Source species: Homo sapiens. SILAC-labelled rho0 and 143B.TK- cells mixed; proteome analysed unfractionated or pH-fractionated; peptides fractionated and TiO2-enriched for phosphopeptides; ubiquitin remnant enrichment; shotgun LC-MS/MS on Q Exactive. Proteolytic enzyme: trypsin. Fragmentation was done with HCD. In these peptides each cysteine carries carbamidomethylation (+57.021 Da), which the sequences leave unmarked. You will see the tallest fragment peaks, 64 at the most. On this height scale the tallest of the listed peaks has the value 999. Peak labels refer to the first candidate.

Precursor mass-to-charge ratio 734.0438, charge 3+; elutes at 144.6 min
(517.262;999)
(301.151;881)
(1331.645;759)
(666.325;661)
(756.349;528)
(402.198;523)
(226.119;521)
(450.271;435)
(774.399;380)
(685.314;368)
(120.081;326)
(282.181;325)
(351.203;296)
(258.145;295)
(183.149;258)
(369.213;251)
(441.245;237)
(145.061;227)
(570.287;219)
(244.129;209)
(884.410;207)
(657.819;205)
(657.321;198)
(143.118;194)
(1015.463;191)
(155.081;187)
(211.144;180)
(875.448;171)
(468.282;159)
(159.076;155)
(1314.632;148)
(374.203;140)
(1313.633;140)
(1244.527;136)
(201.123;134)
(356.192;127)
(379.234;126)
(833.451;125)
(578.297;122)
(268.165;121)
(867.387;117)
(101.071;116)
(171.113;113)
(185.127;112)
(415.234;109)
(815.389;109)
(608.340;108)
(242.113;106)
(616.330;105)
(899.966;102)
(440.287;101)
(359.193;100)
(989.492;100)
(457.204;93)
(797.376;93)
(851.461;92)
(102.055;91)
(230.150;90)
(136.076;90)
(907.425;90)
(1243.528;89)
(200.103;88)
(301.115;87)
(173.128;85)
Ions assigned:
- y(5), 517.262
- y(6), 616.330
- y(7)++, 359.193
- y(8), 774.399
- y(9), 875.448
- y(10), 989.492
- y(14), 1331.645
- y(14)++, 666.325
- y(19)++, 899.966
- b(1), 145.061
- b(2), 244.129
- b(3), 301.151
- b(4), 402.198
- y(2)-H2O, 258.145
- y(14)-H2O, 1313.633
- y(14)-H2O++, 657.321
- y(14)-NH3++, 657.819
- b(2)-H2O, 226.119
- b(9)-H2O, 851.461
- a(4), 374.203
- internal-PG, 155.081
- internal-GT, 159.076
- internal-TV-CO, 173.128
- internal-PI-CO, 183.149
- internal-IA, 185.127
- internal-TV, 201.123
- internal-PI, 211.144
- internal-PGS, 242.113
- internal-PIA, 282.181
- internal-GTPI, 369.213
- internal-PGSTN, 457.204
- internal-PIASV, 468.282
- immonium E, 102.055
- y(14)-H2O 13C, 1314.632
Call: [+43.0058]-TVGTPIASVPGSTNTGTVPGSEK (confidence 0.99)
Intensity explained: 64%
From protein: 26S proteasome non-ATPase regulatory subunit 1 (PSMD1, Q99460)
Organism: Homo sapiens
Observed mass: 2199.110 Da
Residues the ladder does not order: P5-V9, P10-T13, P19-K23